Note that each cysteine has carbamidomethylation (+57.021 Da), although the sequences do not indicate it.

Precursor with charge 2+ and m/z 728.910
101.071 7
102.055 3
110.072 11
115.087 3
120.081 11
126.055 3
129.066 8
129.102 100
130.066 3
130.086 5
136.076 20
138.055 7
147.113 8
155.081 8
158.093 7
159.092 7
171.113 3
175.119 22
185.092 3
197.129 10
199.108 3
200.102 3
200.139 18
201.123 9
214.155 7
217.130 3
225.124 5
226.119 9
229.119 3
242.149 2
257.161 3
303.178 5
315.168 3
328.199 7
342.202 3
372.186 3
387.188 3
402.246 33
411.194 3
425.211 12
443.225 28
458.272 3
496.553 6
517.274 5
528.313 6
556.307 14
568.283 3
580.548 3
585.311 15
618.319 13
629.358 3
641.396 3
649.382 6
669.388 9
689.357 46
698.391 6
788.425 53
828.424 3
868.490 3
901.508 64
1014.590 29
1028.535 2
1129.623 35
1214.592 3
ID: AGAKDILVATDVAGR [99%]
PTMs: none | Chemical formula: C62H109N19O21 | Calculated mass: 1455.8045 Da | Matched intensity: 62% | Backbone bonds with an ion: 12 of 14 | Measured neutral mass: 1455.805 Da | Order taken from the database: A1-G2, A13-G14
Matched peaks: a2 101.071, b2 129.066, y1-NH3 158.093, int(VA) 171.113, y1 175.119, b3 200.102, int(AK) 200.139, int(DI-CO) 201.123, int(DI) 229.119, int(GAK) 257.161, y3 303.178, int(AKD) 315.168, b4 328.199, int(DIL) 342.202, int(GAKD) 372.186, int(VATD) 387.188, y4 402.246, b5-H2O 425.211, b5 443.225, y5 517.274, a6 528.313, b6 556.307, y6 618.319, y12++ 629.358, a7 641.396, b7 669.388, y7 689.357, y8 788.425, y9 901.508, y10 1014.590, y11 1129.623

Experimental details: Sample source (organism): Homo sapiens. Sample conditions: material: fibroblast cells; treatment: interleukin 1-beta; extract: nuclear protein fraction; method: data-dependent LC-MS/MS, Q Exactive, label-free. Proteins were digested with trypsin. Fragmented by HCD.